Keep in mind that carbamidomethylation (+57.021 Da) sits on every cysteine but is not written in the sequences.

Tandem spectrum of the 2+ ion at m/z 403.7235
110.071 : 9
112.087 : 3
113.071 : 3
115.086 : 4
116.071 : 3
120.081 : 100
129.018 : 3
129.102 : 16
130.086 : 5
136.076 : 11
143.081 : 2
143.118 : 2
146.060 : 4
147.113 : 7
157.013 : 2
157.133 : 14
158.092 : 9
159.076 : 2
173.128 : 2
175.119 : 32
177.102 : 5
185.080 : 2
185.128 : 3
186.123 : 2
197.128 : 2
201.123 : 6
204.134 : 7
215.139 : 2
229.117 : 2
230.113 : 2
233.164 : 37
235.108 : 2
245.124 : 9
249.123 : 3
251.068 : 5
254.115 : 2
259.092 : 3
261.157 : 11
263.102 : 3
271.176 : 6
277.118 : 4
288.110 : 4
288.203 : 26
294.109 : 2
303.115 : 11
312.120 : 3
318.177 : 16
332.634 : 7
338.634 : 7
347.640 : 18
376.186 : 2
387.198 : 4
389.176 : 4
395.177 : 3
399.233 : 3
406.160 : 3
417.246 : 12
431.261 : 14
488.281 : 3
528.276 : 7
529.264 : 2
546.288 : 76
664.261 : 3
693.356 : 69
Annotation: y1 +K 147.113, y2 +G 204.134, y4 +GG 318.177, y5 +L 431.261, y7 +FD 693.356, b2 +IF 261.157, b3 +D 376.186, b5 +LG 546.288, y1-H2O 129.102, y1-NH3 130.086, y2-H2O 186.123, y6-NH3 529.264, b5-H2O 528.276, a2 233.164, internal-DL-CO 201.123, internal-DL 229.117, internal-FD-CO 235.108, internal-FD 263.102, imm(F) 120.081
Sequences that fit:
1) IFDLGGGK - 0.99
PTMs: none | Precursor error: -1.2 ppm | Share of listed intensity explained: 59% | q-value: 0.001 | Protein match: ADP ribosylation factor like GTPase 13B (ARL13B, F1MNI8) | Residues: 69-76 | Precursor neutral mass: 805.432 Da | Termini: one end was not made by the enzyme

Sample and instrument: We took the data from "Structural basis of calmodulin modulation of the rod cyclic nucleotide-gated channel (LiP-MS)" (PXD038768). Species: Bos taurus. The sample: material: rod outer segment membranes. Proteolytic enzyme: trypsin. Fragmentation by HCD; spectra measured on Orbitrap Exploris 480.